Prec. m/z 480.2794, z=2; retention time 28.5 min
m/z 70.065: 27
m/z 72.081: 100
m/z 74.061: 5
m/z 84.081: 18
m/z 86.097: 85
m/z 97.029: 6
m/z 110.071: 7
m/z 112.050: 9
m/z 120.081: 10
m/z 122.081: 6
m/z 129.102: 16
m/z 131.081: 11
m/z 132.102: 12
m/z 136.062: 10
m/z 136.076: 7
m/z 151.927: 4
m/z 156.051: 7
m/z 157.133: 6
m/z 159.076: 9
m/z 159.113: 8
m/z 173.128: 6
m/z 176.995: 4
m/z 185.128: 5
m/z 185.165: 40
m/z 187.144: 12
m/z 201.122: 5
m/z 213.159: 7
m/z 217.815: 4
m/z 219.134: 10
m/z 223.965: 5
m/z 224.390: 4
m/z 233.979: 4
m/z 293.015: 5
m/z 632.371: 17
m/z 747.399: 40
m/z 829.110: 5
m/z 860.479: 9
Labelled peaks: 132.102 = y1 +L | 219.134 = y2 +S | 632.371 = y6 | 747.399 = y7 +D | 860.479 = y8 +L | 213.159 = b2 +VL | 201.122 = y2-H2O | 185.165 = a2 | 131.081 = int AS-CO | 159.076 = int AS | 72.081 = imm(V) | 86.097 = imm(L/I)
Match: VLDSRVASL
Confidence: confident, 98%
Mods: none
Precursor error: -0.5 ppm
Protein's organism: Homo sapiens
Neutral mass: 958.544 Da

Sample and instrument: Origin (species): Homo sapiens. Immunopeptidomes of renal cell carcinoma tumours from 13 patients were profiled to find tumour-specific HLA class I ligands and neoantigens. Patient exome sequencing gave personalised protein databases. Peptides were identified by database search and de novo sequencing, and each tumour's peptides were fractionated and run as a fraction series. Tissue pulverised and lysed; HLA class I complexes immunopurified with W6/32 antibody on Protein G; peptides eluted in 10% acetic acid; offline RP-HPLC into 11 pooled fractions; nano LC-MS/MS on Q Exactive, label-free. Recorded for this sample: material: kidney tumour tissue; clinical group: renal cell carcinoma; extract: HLA class I immunopeptides (W6/32 immunoprecipitation); fraction: 2. The samples were not digested with a protease. Spectrometer: Q Exactive HF.